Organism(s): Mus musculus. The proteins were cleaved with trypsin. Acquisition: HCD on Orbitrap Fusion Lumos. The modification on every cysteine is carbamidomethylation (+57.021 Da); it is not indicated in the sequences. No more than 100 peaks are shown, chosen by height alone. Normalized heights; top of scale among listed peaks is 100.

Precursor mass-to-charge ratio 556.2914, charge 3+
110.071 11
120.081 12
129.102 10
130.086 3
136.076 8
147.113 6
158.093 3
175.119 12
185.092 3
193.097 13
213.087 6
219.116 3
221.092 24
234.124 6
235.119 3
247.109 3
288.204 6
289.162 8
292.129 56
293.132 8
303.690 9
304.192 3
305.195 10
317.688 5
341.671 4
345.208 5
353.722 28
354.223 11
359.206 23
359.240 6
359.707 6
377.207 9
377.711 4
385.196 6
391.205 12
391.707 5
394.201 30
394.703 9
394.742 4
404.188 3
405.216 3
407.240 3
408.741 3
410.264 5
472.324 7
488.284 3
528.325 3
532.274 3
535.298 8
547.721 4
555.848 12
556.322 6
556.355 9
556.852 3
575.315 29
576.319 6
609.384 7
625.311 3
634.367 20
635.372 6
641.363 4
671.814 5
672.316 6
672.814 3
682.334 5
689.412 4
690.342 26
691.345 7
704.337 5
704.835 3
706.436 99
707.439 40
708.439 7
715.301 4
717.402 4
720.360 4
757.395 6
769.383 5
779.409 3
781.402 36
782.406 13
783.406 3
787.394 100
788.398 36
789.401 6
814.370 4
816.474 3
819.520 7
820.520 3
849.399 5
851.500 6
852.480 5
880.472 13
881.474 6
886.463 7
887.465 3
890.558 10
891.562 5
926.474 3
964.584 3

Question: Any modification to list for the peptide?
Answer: Yes; oxidation on M7.

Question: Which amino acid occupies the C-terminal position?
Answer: Arginine, R.

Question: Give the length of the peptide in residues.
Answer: It contains 15 residues.

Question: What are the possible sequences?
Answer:
1) GVLHQVM[+15.9949]VPDSEALR (0.99)

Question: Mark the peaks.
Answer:
110.071  Imm-H
129.102  a2
158.093  y1-NH3
175.119  y1
288.204  y2
317.688  b6^2
359.240  y3
385.196  y7-H2O^2
391.205  b7^2
391.707  b7^2 iso1
394.201  y7^2
394.703  y7^2 iso1
407.240  b4
488.284  y4
535.298  b5
575.315  y5
576.319  y5 iso1
634.367  b6
635.372  b6 iso1
690.342  y6
691.345  y6 iso1
717.402  b7-CH4SO
769.383  y7-H2O
781.402  b7
782.406  b7 iso1
783.406  b7 iso2
787.394  y7
788.398  y7 iso1
789.401  y7 iso2
816.474  b8-CH4SO
852.480  a8
880.472  b8
881.474  b8 iso1
886.463  y8
887.465  y8 iso1
Further peaks fit a co-eluting peptide: HWPFM[+15.9949]VVNDAGRPK (3+, m/z 557.28): y1 147.113, y5 528.325, b5 715.301, y7 757.395, b6 814.370